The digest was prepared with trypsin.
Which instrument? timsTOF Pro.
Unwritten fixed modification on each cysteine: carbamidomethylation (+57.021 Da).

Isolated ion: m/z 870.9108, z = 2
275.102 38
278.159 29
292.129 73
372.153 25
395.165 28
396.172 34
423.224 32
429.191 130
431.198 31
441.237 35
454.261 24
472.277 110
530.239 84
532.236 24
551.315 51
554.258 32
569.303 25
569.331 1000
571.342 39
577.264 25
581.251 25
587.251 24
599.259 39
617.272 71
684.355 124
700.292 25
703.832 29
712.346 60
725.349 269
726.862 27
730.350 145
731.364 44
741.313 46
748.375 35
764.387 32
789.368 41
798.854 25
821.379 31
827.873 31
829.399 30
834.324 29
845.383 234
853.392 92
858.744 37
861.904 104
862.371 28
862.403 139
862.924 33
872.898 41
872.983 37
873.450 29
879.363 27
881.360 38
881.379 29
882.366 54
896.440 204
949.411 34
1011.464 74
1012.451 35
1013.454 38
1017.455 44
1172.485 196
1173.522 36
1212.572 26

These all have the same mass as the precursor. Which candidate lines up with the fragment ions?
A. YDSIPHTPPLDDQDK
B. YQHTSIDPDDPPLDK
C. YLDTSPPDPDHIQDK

B
How many b and y ions match? 1 for A, 14 for B and 1 for C.

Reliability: confident
Fragment ions:
275.10  b2-NH3
292.13  b2
423.22  int DPPL
429.19  b3
454.26  y4-H2O
472.28  y4
530.24  b4
551.32  y5-H2O
554.26  y10-NH3²⁺
569.33  y5
599.26  b5-H2O
617.27  b5
684.36  y6
712.35  b6-H2O
725.35  y13²⁺
730.35  b6
789.37  y14²⁺
845.38  b7
861.90  precursor-H2O²⁺
862.40  precursor-NH3²⁺
896.44  y8
1011.46  y9
1172.49  b10